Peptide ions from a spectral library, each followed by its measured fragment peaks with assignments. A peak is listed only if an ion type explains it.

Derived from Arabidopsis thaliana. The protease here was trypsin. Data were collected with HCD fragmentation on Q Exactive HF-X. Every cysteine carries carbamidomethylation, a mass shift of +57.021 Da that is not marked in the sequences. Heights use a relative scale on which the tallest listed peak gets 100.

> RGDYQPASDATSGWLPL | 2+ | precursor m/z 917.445
(101.071,2) (imm(Q))
(136.076,5) (imm(Y))
(159.092,41) (imm(W))
(169.097,2) (internal PA)
(211.144,5) (y2-18)
(216.114,2) (internal GW-28)
(229.155,100) (y2)
(244.109,3) (internal GW)
(329.156,7) (b3)
(331.139,2) (internal SGW)
(342.239,6) (y3)
(371.155,2) (internal PASD)
(442.190,2) (internal PASDA)
(492.220,2) (b4)
(495.718,2) (b9^2)
(531.230,2) (b10^2)
(581.760,2) (b11^2)
(592.281,3) (a5)
(620.279,18) (b5)
(644.782,2) (b13-18^2)
(746.828,2) (b14^2)
(788.367,4) (b7)
(803.359,2) (b15^2)
(875.398,2) (b8)
(990.427,11) (b9)
(1061.469,3) (b10)
(1162.517,3) (b11)
(1278.578,2) (a13)
(1306.568,14) (b13)
(1464.654,4) (a14)
(1492.647,5) (b14)
(1577.740,10) (a15)
(1605.729,5) (b15)
Confidence: 99%

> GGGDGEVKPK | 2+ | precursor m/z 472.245
(101.108,5) (imm(K))
(102.055,16) (imm(E))
(115.050,50) (b2)
(129.102,100) (y1-18)
(130.087,10) (y1-17)
(147.113,24) (y1)
(172.072,33) (b3)
(226.155,25) (y2-18)
(230.077,17) (internal GGD)
(244.166,100) (y2)
(286.142,6) (internal GEV)
(287.099,17) (b4)
(302.097,12) (internal DGE)
(329.199,12) (y6^2)
(354.249,6) (y3-18)
(372.260,24) (y3)
(386.713,10) (y7^2)
(415.228,12) (y8^2)
(443.736,12) (y9^2)
(455.150,7) (b6-18)
(554.222,6) (b7-18)
(600.375,11) (y5)
(657.394,37) (y6)
(772.413,8) (y7)
(829.445,10) (y8)
Confidence: 99%